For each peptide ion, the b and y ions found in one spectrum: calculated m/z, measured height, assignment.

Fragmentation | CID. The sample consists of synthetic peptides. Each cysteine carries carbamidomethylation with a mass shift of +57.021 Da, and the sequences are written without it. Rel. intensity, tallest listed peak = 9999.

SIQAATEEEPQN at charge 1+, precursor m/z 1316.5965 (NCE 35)
400.219|114 <b4+>, 471.256|316 <b5+>, 487.215|365 <y4+>, 572.304|474 <b6+>, 616.257|233 <y5+>, 701.346|656 <b7+>
745.300|344 <y6+>, 830.389|1560 <b8+>, 846.348|961 <y7+>, 917.385|502 <y8+>, 959.432|9999 <b9+>, 988.422|499 <y9+>
1056.484|116 <b10+>, 1116.480|950 <y10+>, 1184.543|2004 <b11+>, 1229.564|15 <y11+>

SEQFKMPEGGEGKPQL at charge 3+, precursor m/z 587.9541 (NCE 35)
217.082|1219 <b2+>, 243.158|98 <y4++>, 260.160|87 <y2+>, 310.656|87 <b5++>, 336.190|197 <y6++>, 345.140|735 <b3+>
357.213|414 <y3+>, 364.701|191 <y7++>, 376.176|165 <b6++>, 393.211|787 <y8++>, 424.702|288 <b7++>, 485.308|355 <y4+>
489.223|1238 <b8++>, 492.209|964 <b4+>, 506.259|3864 <y10++>, 517.734|1085 <b9++>, 542.330|2885 <y5+>, 546.245|865 <b10++>
571.779|1816 <y11++>, 610.766|1390 <b11++>, 620.304|485 <b5+>, 635.827|2702 <y12++>, 639.277|164 <b12++>, 671.372|824 <y6+>
703.324|400 <b13++>, 709.361|6850 <y13++>, 728.394|757 <y7+>, 751.344|1705 <b6+>, 773.390|9999 <y14++>, 785.415|1673 <y8+>
815.880|1178 <b15++>, 848.397|64 <b7+>, 914.458|511 <y9+>, 977.440|754 <b8+>, 1011.511|127 <y10+>, 1034.461|179 <b9+>
1091.483|120 <b10+>, 1142.551|39 <y11+>, 1220.525|4 <b11+>

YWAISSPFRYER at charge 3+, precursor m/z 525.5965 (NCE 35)
175.119|94 <y1+>, 234.116|6 <y3++>, 304.162|122 <y2+>, 350.150|1809 <b2+>, 385.701|15 <y5++>, 421.187|449 <b3+>
434.227|89 <y6++>, 467.225|35 <y3+>, 477.743|158 <y7++>, 521.259|79 <y8++>, 534.271|63 <b4+>, 554.782|4 <b9++>
577.801|807 <y9++>, 613.320|9999 <y10++>, 621.303|40 <b5+>, 623.326|11 <y4+>, 636.314|31 <b10++>, 700.835|41 <b11++>
706.359|597 <y11++>, 708.335|21 <b6+>, 770.394|2 <y5+>, 805.388|10 <b7+>, 867.447|126 <y6+>, 952.456|2 <b8+>
954.479|3 <y7+>, 1041.511|1 <y8+>, 1108.557|1 <b9+>

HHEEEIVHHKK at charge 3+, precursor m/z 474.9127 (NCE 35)
147.113|618 <y1+>, 267.109|691 <b4++>, 275.125|3496 <b2+>, 275.166|3496 <y4++>, 275.208|3496 <y2+>, 331.630|702 <b5++>
381.243|9999 <y6++>, 388.172|649 <b6++>, 412.267|3193 <y3+>, 437.706|1064 <b7++>, 445.764|864 <y7++>, 506.236|1030 <b8++>
533.210|507 <b4+>, 549.326|2881 <y4+>, 574.765|6425 <b9++>, 574.807|6425 <y9++>, 638.813|9262 <b10++>, 643.336|7001 <y10++>
662.253|2673 <b5+>, 775.337|2059 <b6+>, 874.405|1384 <b7+>, 1011.464|576 <b8+>

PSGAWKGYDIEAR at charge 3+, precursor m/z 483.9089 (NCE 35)
175.119|582 <y1+>, 185.092|823 <b2+>, 188.103|46 <y3++>, 242.114|432 <b3+>, 244.645|163 <y4++>, 246.156|2602 <y2+>
302.158|20 <y5++>, 313.151|596 <b4+>, 314.166|114 <b6++>, 342.677|154 <b7++>, 375.199|1091 <y3+>, 383.690|245 <y6++>
412.201|394 <y7++>, 424.208|537 <b8++>, 476.248|435 <y8++>, 488.283|623 <y4+>, 499.230|804 <b5+>, 538.264|258 <b10++>
569.288|1170 <y9++>, 603.310|2610 <y5+>, 604.807|1104 <y10++>, 627.325|800 <b6+>, 633.317|8598 <y11++>, 638.304|330 <b12++>
676.833|9999 <y12++>, 684.346|215 <b7+>, 766.373|635 <y6+>, 823.394|1882 <y7+>, 847.410|120 <b8+>, 951.489|199 <y8+>
962.437|65 <b9+>, 1075.521|18 <b10+>

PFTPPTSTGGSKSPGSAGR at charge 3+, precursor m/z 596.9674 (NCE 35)
175.119|2 <y1+>, 224.119|7 <y5++>, 232.140|13 <y2+>, 245.128|1262 <b2+>, 272.646|104 <y6++>, 303.178|46 <y3+>
316.162|129 <y7++>, 346.176|1473 <b3+>, 380.209|15 <y8++>, 390.210|47 <y4+>, 423.725|4 <y9++>, 443.229|37 <b4+>
447.231|69 <y5+>, 452.236|32 <y10++>, 480.746|45 <y11++>, 531.270|84 <y12++>, 540.282|39 <b5+>, 544.284|382 <y6+>
574.786|96 <y13++>, 623.309|69 <b13++>, 625.310|171 <y14++>, 631.316|340 <y7+>, 641.329|15 <b6+>, 673.837|2671 <y15++>
700.346|2 <b15++>, 722.363|9999 <y16++>, 728.361|27 <b7+>, 759.411|40 <y8+>, 772.887|9149 <y17++>, 829.409|26 <b8+>
846.421|1077 <y18++>, 846.443|1077 <y9+>, 886.430|7 <b9+>, 903.464|4 <y10+>, 943.452|4 <b10+>, 960.486|35 <y11+>
1030.484|28 <b11+>, 1061.533|13 <y12+>, 1148.565|8 <y13+>, 1158.579|34 <b12+>, 1245.611|2 <b13+>, 1249.613|8 <y14+>
1346.666|17 <y15+>

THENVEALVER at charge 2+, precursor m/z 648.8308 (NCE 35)
239.114|3999 <b2+>, 291.138|13 <b5++>, 304.162|509 <y2+>, 368.156|2096 <b3+>, 391.177|44 <b7++>, 403.230|907 <y3+>
408.235|18 <y7++>, 447.719|38 <b8++>, 465.256|86 <y8++>, 482.199|718 <b4+>, 497.254|50 <b9++>, 516.314|925 <y4+>
561.775|33 <b10++>, 581.268|2129 <b5+>, 587.351|1804 <y5+>, 598.307|3337 <y10++>, 710.310|828 <b6+>, 716.394|4008 <y6+>
781.348|463 <b7+>, 815.462|1444 <y7+>, 894.432|890 <b8+>, 929.505|4685 <y8+>, 993.500|632 <b9+>, 1058.548|9999 <y9+>
1122.543|352 <b10+>, 1195.607|10 <y10+>

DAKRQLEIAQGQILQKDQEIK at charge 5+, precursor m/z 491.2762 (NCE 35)
130.602|2 <y2++>, 147.113|150 <y1+>, 158.087|14 <b3++>, 187.071|272 <b2+>, 195.123|78 <y3++>, 200.447|96 <b5+++>
236.137|45 <b4++>, 238.142|18 <b6+++>, 254.145|53 <y6+++>, 259.153|53 <y4++>, 260.197|594 <y2+>, 281.156|47 <b7+++>
300.167|127 <b5++>, 315.166|124 <b3+>, 334.526|1049 <y8+++>, 342.529|263 <b9+++>, 356.709|129 <b6++>, 372.220|1378 <y9+++>
380.714|252 <y6++>, 385.216|1319 <b10+++>, 389.239|424 <y3+>, 404.223|1736 <b11+++>, 414.907|788 <y10+++>, 421.230|350 <b7++>
433.914|1278 <y11+++>, 444.743|1910 <y7++>, 476.600|2054 <y12+++>, 477.772|2966 <b8++>, 484.604|301 <b13+++>, 500.279|266 <y13+++>
501.285|9999 <y8++>, 513.291|3991 <b9++>, 517.298|503 <y4+>, 522.298|2346 <b14+++>, 537.974|238 <y14+++>, 557.827|7572 <y9++>
577.320|3703 <b10++>, 599.326|504 <b5+>, 605.831|2013 <b11++>, 618.683|246 <y16+++>, 621.856|2218 <y10++>, 632.325|559 <y5+>
650.367|3444 <y11++>, 661.369|1063 <y17+++>, 669.860|7192 <b12++>, 688.711|301 <b18+++>, 712.410|96 <b6+>, 713.402|116 <y18+++>
714.396|685 <y12++>, 726.402|1584 <b13++>, 731.726|119 <b19+++>, 756.101|64 <y19+++>, 760.420|277 <y6+>, 769.420|66 <b20+++>
806.457|183 <y14++>, 841.453|89 <b7+>, 846.973|27 <b15++>, 888.479|43 <y7+>, 927.520|8 <y16++>, 954.537|31 <b8+>
968.534|37 <b17++>, 991.549|5 <y17++>, 1001.563|4 <y8+>, 1025.574|11 <b9+>, 1032.563|3 <b18++>, 1114.647|4 <y9+>
1153.627|5 <b20++>, 1153.632|5 <b10+>, 1210.654|12 <b11+>